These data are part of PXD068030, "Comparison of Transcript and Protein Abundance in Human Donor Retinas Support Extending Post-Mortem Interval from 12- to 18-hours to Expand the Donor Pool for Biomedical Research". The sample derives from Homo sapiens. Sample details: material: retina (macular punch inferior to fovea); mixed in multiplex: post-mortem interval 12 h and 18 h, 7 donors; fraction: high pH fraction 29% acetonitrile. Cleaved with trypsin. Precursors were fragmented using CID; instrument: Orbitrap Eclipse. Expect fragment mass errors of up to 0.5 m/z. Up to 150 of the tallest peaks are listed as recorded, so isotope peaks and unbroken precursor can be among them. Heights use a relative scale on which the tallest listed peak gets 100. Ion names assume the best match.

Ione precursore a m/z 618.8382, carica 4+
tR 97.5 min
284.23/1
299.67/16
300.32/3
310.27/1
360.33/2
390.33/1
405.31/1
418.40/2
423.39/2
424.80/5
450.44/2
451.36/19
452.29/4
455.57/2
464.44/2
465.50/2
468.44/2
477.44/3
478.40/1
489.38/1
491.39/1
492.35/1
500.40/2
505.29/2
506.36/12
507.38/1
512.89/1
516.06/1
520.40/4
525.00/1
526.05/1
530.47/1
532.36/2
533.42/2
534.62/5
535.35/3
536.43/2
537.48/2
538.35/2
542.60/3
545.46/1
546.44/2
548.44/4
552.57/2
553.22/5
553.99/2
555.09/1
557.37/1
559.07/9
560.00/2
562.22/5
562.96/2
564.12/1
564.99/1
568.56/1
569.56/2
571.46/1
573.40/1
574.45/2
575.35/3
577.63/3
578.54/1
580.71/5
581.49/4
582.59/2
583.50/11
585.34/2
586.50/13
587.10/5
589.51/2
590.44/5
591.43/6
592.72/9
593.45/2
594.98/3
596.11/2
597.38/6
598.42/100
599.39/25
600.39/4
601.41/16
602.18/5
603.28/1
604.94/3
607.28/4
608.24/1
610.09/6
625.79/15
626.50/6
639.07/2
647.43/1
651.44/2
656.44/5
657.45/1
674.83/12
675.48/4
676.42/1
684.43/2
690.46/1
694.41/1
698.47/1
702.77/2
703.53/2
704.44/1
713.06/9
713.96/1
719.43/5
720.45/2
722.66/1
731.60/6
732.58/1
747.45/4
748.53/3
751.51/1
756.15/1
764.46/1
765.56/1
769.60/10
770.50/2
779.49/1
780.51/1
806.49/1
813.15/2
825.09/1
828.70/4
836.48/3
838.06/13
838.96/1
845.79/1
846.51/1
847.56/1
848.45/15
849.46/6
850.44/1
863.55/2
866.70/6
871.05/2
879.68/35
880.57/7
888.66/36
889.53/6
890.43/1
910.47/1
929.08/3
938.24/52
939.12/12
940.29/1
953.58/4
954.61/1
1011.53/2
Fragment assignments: 451.36 is y1 +K(tmtpro), 598.42 is y2 +F, 299.67 is y2(2+), 590.44 is b3 +(tmtpro)-GDL, 719.43 is b4 +E, 848.45 is b5 +E, 506.36 is b6(2+) +Y, 713.06 is b10(2+), 769.60 is b11(2+) +L, 838.06 is b12(2+) +H, 888.66 is b13(2+) +T, 938.24 is b14(2+) +V, 879.68 is b13-H2O(2+), 452.29 is y1 M+1, 599.39 is y2 M+1, 720.45 is b4 M+1, 849.46 is b5 M+1
Top candidate: (tmtpro)-GDLEEYGQDLLHTVFK(tmtpro)
Reliability: firm, 99%
Competing matches: none
Molecular formula: C100[13C]14H176N22[15N]4O34; Precursor mass error: +1.8 ppm; Bonds covered: 10 of 15; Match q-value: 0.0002; Protein's organism: Homo sapiens; Neutral mass: 2471.324 Da; Residues the ladder does not order: G1-L3, G7-L10